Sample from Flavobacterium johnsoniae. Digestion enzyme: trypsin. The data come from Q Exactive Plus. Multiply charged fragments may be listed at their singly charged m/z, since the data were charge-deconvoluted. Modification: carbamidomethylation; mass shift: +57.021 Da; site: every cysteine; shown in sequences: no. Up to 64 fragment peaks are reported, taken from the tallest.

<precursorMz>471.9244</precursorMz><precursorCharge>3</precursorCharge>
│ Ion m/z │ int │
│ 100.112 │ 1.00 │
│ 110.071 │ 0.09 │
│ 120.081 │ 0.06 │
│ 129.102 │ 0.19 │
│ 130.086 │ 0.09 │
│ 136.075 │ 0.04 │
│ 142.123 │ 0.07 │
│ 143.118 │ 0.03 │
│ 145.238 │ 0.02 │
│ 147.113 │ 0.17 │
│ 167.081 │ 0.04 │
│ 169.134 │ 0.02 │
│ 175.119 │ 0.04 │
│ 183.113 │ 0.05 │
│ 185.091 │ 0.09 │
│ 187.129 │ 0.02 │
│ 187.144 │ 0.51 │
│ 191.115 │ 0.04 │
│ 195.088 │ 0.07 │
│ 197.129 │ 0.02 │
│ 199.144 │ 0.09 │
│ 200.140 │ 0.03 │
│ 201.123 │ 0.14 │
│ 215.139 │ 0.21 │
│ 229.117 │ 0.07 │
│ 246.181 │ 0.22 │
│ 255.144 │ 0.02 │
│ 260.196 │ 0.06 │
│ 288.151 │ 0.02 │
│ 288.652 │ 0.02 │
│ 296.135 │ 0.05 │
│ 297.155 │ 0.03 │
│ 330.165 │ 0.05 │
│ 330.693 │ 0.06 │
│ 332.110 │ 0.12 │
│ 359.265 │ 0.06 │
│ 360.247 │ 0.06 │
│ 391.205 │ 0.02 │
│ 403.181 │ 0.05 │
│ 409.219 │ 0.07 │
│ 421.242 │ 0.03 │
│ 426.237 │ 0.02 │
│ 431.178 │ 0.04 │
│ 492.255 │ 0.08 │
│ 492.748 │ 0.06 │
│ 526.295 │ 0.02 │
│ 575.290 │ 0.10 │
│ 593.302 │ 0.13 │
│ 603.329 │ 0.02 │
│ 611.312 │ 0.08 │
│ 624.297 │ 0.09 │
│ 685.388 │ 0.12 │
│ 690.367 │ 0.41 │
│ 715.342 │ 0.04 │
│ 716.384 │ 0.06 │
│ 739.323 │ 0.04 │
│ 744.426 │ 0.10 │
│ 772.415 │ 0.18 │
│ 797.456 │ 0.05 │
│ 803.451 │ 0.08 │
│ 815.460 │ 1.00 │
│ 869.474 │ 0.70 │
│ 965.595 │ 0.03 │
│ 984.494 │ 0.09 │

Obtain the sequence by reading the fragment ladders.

The precursor at m/z 471.9244 with charge 3+ has a neutral mass of 1412.751 Da.

y ladder, starting at 19.018 for water plus a proton, read from the C-terminus:
y1 147.113: +128.095 = K
y2 260.196: +113.083 = L/I
y3 359.265: +99.069 = V
y5 603.329: +244.064 = possibly D + E
y6 690.367: +87.038 = S
y7 803.451: +113.084 = L/I
Final y -> MH+: 610.31 = an unread stretch

b ladder, starting at 1.007 for a proton, read from the N-terminus:
b2 195.088: +194.081 = possibly G + H
b3 296.135: +101.047 = T
b4 409.219: +113.084 = L/I
b6 611.312: +202.093 = possibly A + M, or T + T

These steps get as far as [gap 194.081]TL[gap 202.093]LS[gap 244.064]VLK, leaving the gaps open. Any L could be I.

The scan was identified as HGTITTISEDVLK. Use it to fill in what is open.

194.081 = HG (calculated 194.080)
202.093 = TT (calculated 202.095)
244.064 = ED (calculated 244.070)
Calculated mass 1412.751 Da; observed 1412.751 Da.

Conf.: 0.99
Annotation: 110.071 imm. H, 129.102 y1-H2O, 130.086 y1-NH3, 147.113 y1, 195.088 b2, 260.196 y2, 296.135 b3, 297.155 b6-H2O++, 359.265 y3, 391.205 b4-H2O, 409.219 b4, 426.237 y12+++, 492.255 b5-H2O, 593.302 b6-H2O, 603.329 y5, 611.312 b6, 690.367 y6, 803.451 y7